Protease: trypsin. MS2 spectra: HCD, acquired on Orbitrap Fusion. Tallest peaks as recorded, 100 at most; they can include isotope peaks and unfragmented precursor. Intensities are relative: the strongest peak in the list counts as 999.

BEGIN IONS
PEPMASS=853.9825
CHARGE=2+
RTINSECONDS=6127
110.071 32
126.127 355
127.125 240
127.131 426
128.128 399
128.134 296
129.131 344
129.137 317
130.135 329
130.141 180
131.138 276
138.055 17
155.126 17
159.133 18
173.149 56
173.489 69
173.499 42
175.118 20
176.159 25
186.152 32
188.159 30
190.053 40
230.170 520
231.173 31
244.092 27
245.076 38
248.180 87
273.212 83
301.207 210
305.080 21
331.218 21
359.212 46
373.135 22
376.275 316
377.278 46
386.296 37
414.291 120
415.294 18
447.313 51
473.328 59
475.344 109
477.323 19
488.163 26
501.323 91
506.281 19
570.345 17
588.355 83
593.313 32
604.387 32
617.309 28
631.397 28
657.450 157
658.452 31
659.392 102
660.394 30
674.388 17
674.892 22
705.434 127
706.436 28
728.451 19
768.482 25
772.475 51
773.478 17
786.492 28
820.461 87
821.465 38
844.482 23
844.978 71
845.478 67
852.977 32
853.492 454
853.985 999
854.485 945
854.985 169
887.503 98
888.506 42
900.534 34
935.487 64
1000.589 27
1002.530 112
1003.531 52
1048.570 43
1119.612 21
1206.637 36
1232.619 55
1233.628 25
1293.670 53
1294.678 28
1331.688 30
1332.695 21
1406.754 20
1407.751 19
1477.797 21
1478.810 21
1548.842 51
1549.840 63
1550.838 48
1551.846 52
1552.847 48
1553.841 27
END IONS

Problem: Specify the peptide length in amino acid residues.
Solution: 12 residues.

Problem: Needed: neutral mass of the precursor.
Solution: Result 1705.950 Da; calc: (m/z − 1.00728) × 2.

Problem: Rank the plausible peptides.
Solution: [TMT6plex]-ALSSALDDTEVK[TMT6plex] [99%]

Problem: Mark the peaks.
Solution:
126.127  reporter ion
127.125  reporter ion
127.131  reporter ion
128.128  reporter ion
128.134  reporter ion
129.131  reporter ion
129.137  reporter ion
130.135  reporter ion
130.141  reporter ion
131.138  reporter ion
230.170  tag ion
231.173  tag ion M+1
273.212  a1
301.207  b1
376.275  y1
377.278  y1 M+1
386.296  a2
414.291  b2
415.294  b2 M+1
473.328  a3
475.344  y2
501.323  b3
570.345  b4-H2O
588.355  b4
604.387  y3
631.397  a5
659.392  b5
660.394  b5 M+1
705.434  y4
706.436  y4 M+1
772.475  b6
773.478  b6 M+1
820.461  y5
821.465  y5 M+1
844.978  prec-H2O 2+
845.478  prec-H2O 2+ M+1
853.985  prec 2+
854.485  prec 2+ M+1
854.985  prec 2+ M+2
887.503  b7
888.506  b7 M+1
935.487  y6
1002.530  b8
1003.531  b8 M+1
1048.570  y7
1119.612  y8
1206.637  y9
1232.619  b10
1233.628  b10 M+1
1293.670  y10
1294.678  y10 M+1
1331.688  b11
1332.695  b11 M+1
1406.754  y11
1407.751  y11 M+1

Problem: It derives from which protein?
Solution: Vesicle-associated membrane protein-associated protein B (VAPB, A5GFS8), residues 156 to 167; the same sequence is also encoded elsewhere (other genes: 9).